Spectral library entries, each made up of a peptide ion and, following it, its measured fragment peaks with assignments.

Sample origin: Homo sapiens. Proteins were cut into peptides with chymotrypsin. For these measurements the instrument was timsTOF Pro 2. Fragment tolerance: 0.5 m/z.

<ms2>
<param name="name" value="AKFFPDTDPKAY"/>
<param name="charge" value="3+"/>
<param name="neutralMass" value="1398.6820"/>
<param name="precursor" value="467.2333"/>
<mz_array>213.12 226.19 267.18 297.23 381.25 382.24 407.74 411.18 429.20 429.26 438.25 451.26 452.28 461.26 478.29 478.32 479.29 494.30 507.26 527.27 543.26 545.27 558.24 563.31 574.32 577.82 584.90 586.30 593.31 602.36 609.32 656.35 694.35 695.35 706.37 707.38 779.41 793.36 809.38 907.43</mz_array>
<intensity_array>7.86 5.93 6.61 15.14 5.36 6.35 6.19 6.66 27.05 5.62 5.83 40.53 5.46 7.96 100.00 6.82 28.88 42.82 5.31 16.08 7.07 7.44 5.93 7.60 5.88 7.65 5.77 6.09 17.59 9.36 6.82 10.20 15.41 8.90 26.17 6.76 5.36 6.45 10.46 5.98</intensity_array>
<ann>"" "" "" "y5++" "y3" "" "" "" "" "" "" "" "" "" "y4" "" "" "b4" "" "y9++" "" "" "" "a5" "" "" "" "" "y5" "" "" "" "y6" "y6 isotope" "b6" "b6 isotope" "" "" "y7" ""</ann>
</ms2>
How sure: 0.99